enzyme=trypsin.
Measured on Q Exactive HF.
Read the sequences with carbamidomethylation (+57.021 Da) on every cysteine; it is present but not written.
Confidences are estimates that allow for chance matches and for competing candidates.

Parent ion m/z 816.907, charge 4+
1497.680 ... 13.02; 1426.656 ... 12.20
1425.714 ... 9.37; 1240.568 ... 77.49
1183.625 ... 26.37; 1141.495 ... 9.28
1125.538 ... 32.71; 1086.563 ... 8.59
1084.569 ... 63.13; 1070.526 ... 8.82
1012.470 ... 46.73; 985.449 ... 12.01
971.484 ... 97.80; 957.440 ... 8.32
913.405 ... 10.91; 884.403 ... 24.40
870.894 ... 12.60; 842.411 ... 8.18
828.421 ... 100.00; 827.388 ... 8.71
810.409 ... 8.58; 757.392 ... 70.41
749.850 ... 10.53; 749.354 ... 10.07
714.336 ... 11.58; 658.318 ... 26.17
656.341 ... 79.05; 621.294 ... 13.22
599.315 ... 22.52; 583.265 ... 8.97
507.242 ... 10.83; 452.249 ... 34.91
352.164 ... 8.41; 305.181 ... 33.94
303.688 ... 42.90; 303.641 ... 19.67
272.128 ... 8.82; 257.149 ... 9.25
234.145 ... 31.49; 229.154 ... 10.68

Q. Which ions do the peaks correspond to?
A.
y2: 234.145
y3: 305.181
y4: 452.249
y5: 599.315
y6: 656.341
y7: 757.392
y8: 828.421
y9: 971.484
y10: 1084.569
y11: 1183.625
y20(2+): 1070.526
b6: 658.318
b8: 884.403
b9: 1012.470
b10: 1125.538
b11: 1240.568
b12: 1426.656
b13: 1497.680
b13(2+): 749.354
b16(2+): 870.894
y8-H2O: 810.409
int. LE[+14.0157]-CO: 229.154
int. LE[+14.0157]: 257.149
int. GFF: 352.164
b13(2+) M+1: 749.850

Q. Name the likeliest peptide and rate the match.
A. VSAERDPEQIDWAADGVEIVLE[+14.0157]ATGFFASK (confidence 0.90)

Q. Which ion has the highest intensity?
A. The peak at m/z 828.421 belongs to y8, i.e. the last 8 residues (ATGFFASK), charge 1+.

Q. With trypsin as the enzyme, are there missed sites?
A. 1 altogether: after R5.

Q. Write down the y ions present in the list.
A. y2, y3, y4, y5, y6, y7, y8, y9, y10, y11 and y20.

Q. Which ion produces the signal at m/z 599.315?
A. The annotation at m/z 599.315 is y5, which stands for the last 5 residues (FFASK), charge 1+.